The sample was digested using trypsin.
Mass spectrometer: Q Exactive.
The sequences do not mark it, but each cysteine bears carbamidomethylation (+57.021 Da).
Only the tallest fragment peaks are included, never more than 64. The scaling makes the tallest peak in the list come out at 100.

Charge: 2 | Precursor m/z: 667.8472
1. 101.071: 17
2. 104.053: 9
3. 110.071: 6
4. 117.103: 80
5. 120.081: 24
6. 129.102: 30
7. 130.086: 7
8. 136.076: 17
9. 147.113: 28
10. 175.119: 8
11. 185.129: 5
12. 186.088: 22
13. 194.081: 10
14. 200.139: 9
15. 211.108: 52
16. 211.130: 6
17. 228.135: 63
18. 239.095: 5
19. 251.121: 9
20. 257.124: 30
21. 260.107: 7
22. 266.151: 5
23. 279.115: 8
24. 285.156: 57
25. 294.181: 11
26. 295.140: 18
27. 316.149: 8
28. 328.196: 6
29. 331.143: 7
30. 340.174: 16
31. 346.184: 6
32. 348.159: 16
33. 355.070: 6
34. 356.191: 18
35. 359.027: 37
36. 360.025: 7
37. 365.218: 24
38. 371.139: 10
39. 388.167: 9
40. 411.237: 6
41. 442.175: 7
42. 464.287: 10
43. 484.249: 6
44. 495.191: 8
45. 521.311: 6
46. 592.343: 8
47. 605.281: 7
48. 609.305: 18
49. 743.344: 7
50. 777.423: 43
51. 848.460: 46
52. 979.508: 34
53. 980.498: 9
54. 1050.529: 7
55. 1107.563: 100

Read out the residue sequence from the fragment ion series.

The precursor's neutral mass is 1333.680 Da, given m/z 667.8472 and charge 2+.

Take water plus a proton (19.018) as the start and read the y series from the C-terminus:
y1 147.113: +128.095 = K
y2 294.181: +147.068 = F
y3 365.218: +71.037 = A
y4 464.287: +99.069 = V
y5 592.343: +128.056 = Q
y7 777.423: +185.080 = a gap, perhaps A + N, or G + Q
y8 848.460: +71.037 = A
y9 979.508: +131.048 = M
y10 1050.529: +71.021 = A
y11 1107.563: +57.034 = G
The whole peptide (MH+) lies 227.12 above the last y ion, matching a gap, perhaps A + R, or L/I + N, or Q + V

b ions: N-terminus first, starting mass one proton (1.007):
b2 228.135: +227.128 = a gap, perhaps A + R, or L/I + N, or Q + V
b3 285.156: +57.021 = G
b4 356.191: +71.035 = A
b(n) 743.344: +387.153 = a gap that this step does not resolve

So far the sequence reads <gap 227.128>GAMA<gap 185.080>QVAFK, with masses in place of the unread parts.

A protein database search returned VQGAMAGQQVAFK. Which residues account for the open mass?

227.128 Da is VQ, whose residues add up to 227.127.
185.080 Da is GQ, whose residues add up to 185.080.
Its calculated mass is 1333.681 Da, and the precursor gives 1333.680.

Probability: 0.99
Interpreted peaks: imm Q = 101.071, imm M = 104.053, imm F = 120.081, y(1)-H2O = 129.102, y(1)-NH3 = 130.086, y(1) = 147.113, int. QG = 186.088, a(2) = 200.139, b(2)-NH3 = 211.108, b(2) = 228.135, int. QQ = 257.124, int. GAM = 260.107, b(3) = 285.156, y(2) = 294.181, a(4) = 328.196, int. GAMA = 331.143, b(4) = 356.191, y(3) = 365.218, int. QGAM = 388.167, y(4) = 464.287, y(5) = 592.343, b(8) = 743.344, y(7) = 777.423, y(8) = 848.460, y(9) = 979.508, y(10) = 1050.529, y(11) = 1107.563